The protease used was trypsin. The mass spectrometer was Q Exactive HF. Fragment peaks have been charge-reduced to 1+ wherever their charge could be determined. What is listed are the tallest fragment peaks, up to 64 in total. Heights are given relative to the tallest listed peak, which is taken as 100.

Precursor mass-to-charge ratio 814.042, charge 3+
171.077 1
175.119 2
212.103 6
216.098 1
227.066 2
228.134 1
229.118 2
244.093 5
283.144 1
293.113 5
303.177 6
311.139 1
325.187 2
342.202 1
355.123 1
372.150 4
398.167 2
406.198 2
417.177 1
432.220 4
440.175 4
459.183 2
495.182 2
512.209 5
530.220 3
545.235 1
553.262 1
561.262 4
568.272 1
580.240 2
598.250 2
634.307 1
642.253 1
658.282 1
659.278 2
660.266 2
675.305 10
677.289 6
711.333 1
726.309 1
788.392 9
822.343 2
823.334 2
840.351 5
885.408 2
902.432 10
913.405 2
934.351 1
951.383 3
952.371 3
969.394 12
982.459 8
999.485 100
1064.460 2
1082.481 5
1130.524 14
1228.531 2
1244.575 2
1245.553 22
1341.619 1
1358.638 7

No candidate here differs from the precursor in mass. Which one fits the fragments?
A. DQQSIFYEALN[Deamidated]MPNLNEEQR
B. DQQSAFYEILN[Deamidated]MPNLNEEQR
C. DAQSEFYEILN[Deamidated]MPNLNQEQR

Best fit: B
Ion types: b and y; matched: 15 for A, 19 for B and 4 for C.

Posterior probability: 99%
Peak annotations: 175.119 [y1]; 212.103 [int. PN]; 216.098 [a2]; 227.066 [b2-NH3]; 228.134 [int. NL]; 229.118 [int. LN[Deamidated]]; 244.093 [b2]; 283.144 [int. FY-CO]; 293.113 [int. YE]; 303.177 [y2]; 311.139 [int. FY]; 325.187 [int. PNL]; 342.202 [int. ILN[Deamidated]]; 355.123 [b3-NH3]; 372.150 [b3]; 406.198 [int. YEI]; 432.220 [y3]; 459.183 [b4]; 512.209 [b5-H2O]; 530.220 [b5]; 553.262 [int. FYEI]; 561.262 [y4]; 568.272 [int. PNLNE]; 658.282 [y5-NH3]; 659.278 [b6-H2O]; 660.266 [b6-NH3]; 675.305 [y5]; 677.289 [b6]; 788.392 [y6]; 822.343 [b7-H2O]; 840.351 [b7]; 885.408 [y7-NH3]; 902.432 [y7]; 951.383 [b8-H2O]; 952.371 [b8-NH3]; 969.394 [b8]; 982.459 [y8-NH3]; 999.485 [y8]; 1064.460 [b9-H2O]; 1082.481 [b9]; 1130.524 [y9]; 1228.531 [y10-NH3]; 1245.553 [y10]; 1341.619 [y11-NH3]; 1358.638 [y11]